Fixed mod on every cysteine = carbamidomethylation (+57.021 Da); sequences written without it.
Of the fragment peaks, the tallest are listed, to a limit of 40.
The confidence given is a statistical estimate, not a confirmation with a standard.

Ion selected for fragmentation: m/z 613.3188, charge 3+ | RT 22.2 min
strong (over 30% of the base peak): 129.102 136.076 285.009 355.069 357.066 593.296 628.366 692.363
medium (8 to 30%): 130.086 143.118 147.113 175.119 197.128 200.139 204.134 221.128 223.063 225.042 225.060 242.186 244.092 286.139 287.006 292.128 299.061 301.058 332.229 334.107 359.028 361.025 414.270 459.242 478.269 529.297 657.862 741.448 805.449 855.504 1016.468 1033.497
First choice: LKEQYQNEIVDAM(ox)IK
ID confidence: 90%
Modifications: oxidation on M13; Chemical formula: C80H132N20O27S; Precursor mass error: +2.9 ppm; Backbone bonds with an ion: 6 of 14; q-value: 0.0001; Protein: Large ribosomal subunit protein uL5 (rplE, C7GCZ3); Protein positions: 4-18; Species: Roseburia intestinalis; Observed mass: 1836.935 Da; Residues the ladder does not order: L1-K2, E3-E8, A12-I14
Marked peaks:
129.102,y1-H2O
130.086,y1-NH3
136.076,imm(Y)
147.113,y1
242.186,b2
286.139,internal VDA
334.107,internal DAM(ox)
414.270,y4-CH4SO
478.269,y4
529.297,y5-CH4SO
593.296,y5
628.366,y6-CH4SO
692.363,y6
741.448,y7-CH4SO
805.449,y7
1016.468,b8-NH3
1033.497,b8

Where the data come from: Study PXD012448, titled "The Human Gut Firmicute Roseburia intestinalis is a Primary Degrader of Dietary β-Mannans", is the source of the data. This sample is of Roseburia intestinalis L1-82 origin. Mid-exponential cultures; bead-beating lysis, TCA precipitation, SDS-PAGE cut into five slices, in-gel tryptic digestion, C18 ZipTip desalting; nanoLC-MS/MS on Q Exactive; MaxQuant label-free quantification. Conditions of this sample: strain: L1-82; genome: PRJNA30005; medium: YCFA with 0.5% glucose; time: mid-exponential phase. The protein sample was treated with trypsin for digestion. Peptides were fragmented with HCD and the spectra were recorded on Q Exactive.